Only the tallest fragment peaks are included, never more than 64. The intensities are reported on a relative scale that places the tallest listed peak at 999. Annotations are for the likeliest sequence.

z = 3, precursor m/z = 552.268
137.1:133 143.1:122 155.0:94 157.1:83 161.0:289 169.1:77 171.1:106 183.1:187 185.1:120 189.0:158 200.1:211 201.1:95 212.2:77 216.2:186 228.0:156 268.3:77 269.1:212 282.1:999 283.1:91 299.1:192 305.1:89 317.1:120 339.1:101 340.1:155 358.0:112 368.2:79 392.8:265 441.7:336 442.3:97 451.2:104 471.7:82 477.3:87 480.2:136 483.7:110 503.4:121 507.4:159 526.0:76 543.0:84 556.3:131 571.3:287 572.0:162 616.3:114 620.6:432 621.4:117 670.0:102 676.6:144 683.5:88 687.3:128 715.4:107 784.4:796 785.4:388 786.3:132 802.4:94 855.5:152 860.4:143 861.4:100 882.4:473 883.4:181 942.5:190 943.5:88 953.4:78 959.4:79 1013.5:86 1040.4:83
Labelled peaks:
y1+ 185.1
y2+ 282.1
y7+ 882.4
y7++ 441.7
y8+ 953.4
y8++ 477.3
y9+ 1040.4
y10++ 556.3
y12++ 620.6
y13++ 670.0
b2+ 189.0
b3+ 317.1
y4-H3PO4+ 480.2
y5-H3PO4+ 616.3
y7-H3PO4+ 784.4
y8-H3PO4+ 855.5
y9-H3PO4+ 942.5
y10-H3PO4+ 1013.5
y10-H3PO4++ 507.4
y11-H3PO4++ 543.0
y12-H3PO4++ 571.3
b2-H2O+ 171.1
b3-H2O+ 299.1
a2+ 161.0
y9-H3PO4++ or b11++ 471.7
y6-H3PO4+ or b14++ 687.3
y7+ isotope 883.4
y9-H3PO4+ isotope 943.5
Best candidate: TSQVGAASAPAK[+8.0142]ES[+79.9663]PR[+10.0083] [near certain, 99%]
Matched intensity: 57% | Bonds covered: 9 of 15 | Protein match: Treacle protein (TCOF1, Q13428) | Protein's organism: Homo sapiens

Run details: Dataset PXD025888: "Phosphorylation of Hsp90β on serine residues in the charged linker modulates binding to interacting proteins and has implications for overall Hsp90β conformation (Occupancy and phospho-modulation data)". The sample originates from Homo sapiens. Recorded on Orbitrap Fusion. The fragment scans are low resolution (about ±0.5 m/z).